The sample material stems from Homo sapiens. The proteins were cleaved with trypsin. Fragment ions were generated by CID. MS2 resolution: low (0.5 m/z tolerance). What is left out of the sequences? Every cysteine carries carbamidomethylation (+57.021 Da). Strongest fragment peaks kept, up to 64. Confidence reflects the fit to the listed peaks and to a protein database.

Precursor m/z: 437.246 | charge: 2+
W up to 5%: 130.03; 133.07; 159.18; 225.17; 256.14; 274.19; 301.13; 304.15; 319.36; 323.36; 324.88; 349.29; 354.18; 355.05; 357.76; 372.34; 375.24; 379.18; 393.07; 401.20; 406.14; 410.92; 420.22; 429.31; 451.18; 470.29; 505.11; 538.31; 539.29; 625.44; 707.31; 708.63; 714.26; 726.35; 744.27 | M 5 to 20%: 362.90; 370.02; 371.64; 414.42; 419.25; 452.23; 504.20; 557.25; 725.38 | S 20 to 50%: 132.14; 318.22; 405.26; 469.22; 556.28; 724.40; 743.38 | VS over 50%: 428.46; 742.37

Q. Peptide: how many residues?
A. It contains 7 residues.

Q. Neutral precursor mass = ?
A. By the relation M = (m/z − 1.00728) × 2, M is 872.477 Da.

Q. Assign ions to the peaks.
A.
  132.14 y1 +L
  318.22 y2 +W
  405.26 y3 +S
  504.20 y4 +V
  370.02 b3 +QIQ
  469.22 b4 +V
  556.28 b5 +S
  742.37 b6 +W
  451.18 b4-H2O
  452.23 b4-NH3
  538.31 b5-H2O
  539.29 b5-NH3
  724.40 b6-H2O
  428.46 p-H2O(2+)
  159.18 imm W
  406.14 y3 13C
  470.29 b4 13C
  505.11 y4 13C
  557.25 b5 13C
  743.38 b6 13C

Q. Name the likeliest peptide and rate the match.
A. QIQVSWL
Assignment confidence: almost certain

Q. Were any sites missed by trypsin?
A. No missed sites.

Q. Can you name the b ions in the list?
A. b3, b4, b5 and b6.

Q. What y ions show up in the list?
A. y1, y2, y3 and y4.